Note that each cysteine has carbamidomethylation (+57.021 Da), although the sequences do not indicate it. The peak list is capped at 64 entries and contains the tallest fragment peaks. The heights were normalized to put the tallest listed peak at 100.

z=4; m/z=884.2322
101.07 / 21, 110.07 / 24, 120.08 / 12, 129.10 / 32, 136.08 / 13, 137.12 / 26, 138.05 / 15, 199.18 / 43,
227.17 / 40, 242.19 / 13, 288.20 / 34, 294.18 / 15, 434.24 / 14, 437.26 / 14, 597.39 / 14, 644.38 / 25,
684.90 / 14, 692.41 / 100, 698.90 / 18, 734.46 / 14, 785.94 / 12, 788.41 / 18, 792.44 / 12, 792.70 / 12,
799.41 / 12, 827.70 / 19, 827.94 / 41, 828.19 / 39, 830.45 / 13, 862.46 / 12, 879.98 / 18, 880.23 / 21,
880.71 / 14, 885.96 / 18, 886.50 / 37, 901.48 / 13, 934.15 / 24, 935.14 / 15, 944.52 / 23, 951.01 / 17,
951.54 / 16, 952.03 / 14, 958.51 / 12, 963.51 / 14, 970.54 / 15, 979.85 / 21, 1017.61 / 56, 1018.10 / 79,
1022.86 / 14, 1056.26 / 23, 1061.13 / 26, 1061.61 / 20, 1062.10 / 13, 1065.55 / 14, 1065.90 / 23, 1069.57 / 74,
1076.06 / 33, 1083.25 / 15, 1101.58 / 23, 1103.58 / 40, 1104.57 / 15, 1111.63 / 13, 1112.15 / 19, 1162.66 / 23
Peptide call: IIIKEHPVIESHPDNALEDLRLDKPFPELR
Reliability: 0.90
Molecular formula: C160H257N43O47
Monoisotopic mass: 3532.9042 Da
Error: -1.3 ppm
Share of listed intensity explained: 39%
Bond coverage: 10 of 29
From protein: NEDD8-activating enzyme E1 regulatory subunit (NAE1, Q13564)
Position in protein: 164-193
Species: Homo sapiens
Measured neutral mass: 3532.900 Da
Order not fixed by the main ion series: P7-H12, P13-D19, L20-D23, K24-P25, F26-E28, L29-R30
Fragment assignments: imm H = 110.07 | imm F = 120.08 | a(2) = 199.18 | b(2) = 227.17 | y(2) = 288.20 | b(5) = 597.39 | y(11)++ = 692.41 | b(12)++ = 698.90 | b(6) = 734.46 | y(27)++++ = 799.41 | y(14)-NH3++ = 862.46 | precursor-NH3++++ = 879.98 | precursor-NH3++++ 13C = 880.23 | y(7) = 886.50 | y(24)+++ = 934.15 | b(25)+++ = 958.51 | y(25)+++ = 979.85 | y(26)+++ = 1022.86 | y(27)+++ = 1065.55 | y(18)++ = 1069.57 | b(19)++ = 1076.06

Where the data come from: organism=Homo sapiens. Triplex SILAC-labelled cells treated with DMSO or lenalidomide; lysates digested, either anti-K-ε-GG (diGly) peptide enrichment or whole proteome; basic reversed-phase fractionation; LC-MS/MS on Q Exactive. The sample: extract: whole proteome; method: triplex SILAC (light/medium/heavy), basic reversed-phase fractionation, Q Exactive; silac mix: light lenalidomide 1 uM, medium lenalidomide 10 uM, heavy DMSO; fraction: 15. enzyme=trypsin. Fragmentation type: HCD.